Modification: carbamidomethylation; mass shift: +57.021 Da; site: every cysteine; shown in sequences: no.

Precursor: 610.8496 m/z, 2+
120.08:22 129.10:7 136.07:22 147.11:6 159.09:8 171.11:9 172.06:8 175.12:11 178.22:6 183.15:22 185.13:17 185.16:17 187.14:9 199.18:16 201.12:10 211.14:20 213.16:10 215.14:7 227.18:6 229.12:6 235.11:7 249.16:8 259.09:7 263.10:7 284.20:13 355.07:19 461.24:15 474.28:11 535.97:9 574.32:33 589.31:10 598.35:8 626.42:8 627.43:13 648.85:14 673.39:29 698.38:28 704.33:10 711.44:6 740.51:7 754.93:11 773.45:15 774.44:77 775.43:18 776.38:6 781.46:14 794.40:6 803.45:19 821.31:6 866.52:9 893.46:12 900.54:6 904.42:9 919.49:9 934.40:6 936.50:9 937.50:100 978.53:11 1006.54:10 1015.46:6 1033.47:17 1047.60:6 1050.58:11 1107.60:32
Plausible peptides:
- LGIYTVLFER(+10): 0.99
Modified residues: a heavy SILAC label on R10
Formula: C52[13C]6H91N9[15N]4O15
Monoisotopic mass: 1219.6840 Da
Share of listed intensity explained: 46%
Cleavages seen: 8 of 9
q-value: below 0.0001
Protein: Mitochondrial 2-oxoglutarate/malate carrier protein (SLC25A11, Q02978)
Location: 99-108
Species: Homo sapiens
Precursor neutral mass: 1219.685 Da
Order not shown by the fragments: F8-E9
Fragment annotation:
120.08 22 immonium F
129.10 7 unassigned
136.07 22 immonium Y
147.11 6 unassigned
159.09 8 unassigned
171.11 9 b2
172.06 8 unassigned
175.12 11 unassigned
178.22 6 unassigned
183.15 22 unassigned
185.13 17 y1
185.16 17 int. VL-CO
187.14 9 unassigned
199.18 16 unassigned
201.12 10 int. TV
211.14 20 unassigned
213.16 10 int. VL
215.14 7 unassigned
227.18 6 unassigned
229.12 6 unassigned
235.11 7 unassigned
249.16 8 unassigned
259.09 7 unassigned
263.10 7 unassigned
284.20 13 b3
355.07 19 unassigned
461.24 15 y3
474.28 11 unassigned
535.97 9 unassigned
574.32 33 y4
589.31 10 unassigned
598.35 8 unassigned
626.42 8 unassigned
627.43 13 unassigned
648.85 14 unassigned
673.39 29 y5
698.38 28 unassigned
704.33 10 unassigned
711.44 6 unassigned
740.51 7 unassigned
754.93 11 unassigned
773.45 15 unassigned
774.44 77 y6
775.43 18 unassigned
776.38 6 unassigned
781.46 14 unassigned
794.40 6 unassigned
803.45 19 unassigned
821.31 6 unassigned
866.52 9 unassigned
893.46 12 unassigned
900.54 6 unassigned
904.42 9 unassigned
919.49 9 y7-H2O
934.40 6 unassigned
936.50 9 unassigned
937.50 100 y7
978.53 11 unassigned
1006.54 10 unassigned
1015.46 6 unassigned
1033.47 17 unassigned
1047.60 6 unassigned
1050.58 11 y8
1107.60 32 y9

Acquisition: Sample from Homo sapiens. Conditions of this sample: strain: PC-3; material: cells; extract: streptavidin pull-down of APEX-biotinylated proteins; silac mix: light empty-vector APEX control and heavy APEX-G3BP1. Proteolytic enzyme: trypsin. The spectra come from Orbitrap Fusion Lumos, and fragmentation was by HCD.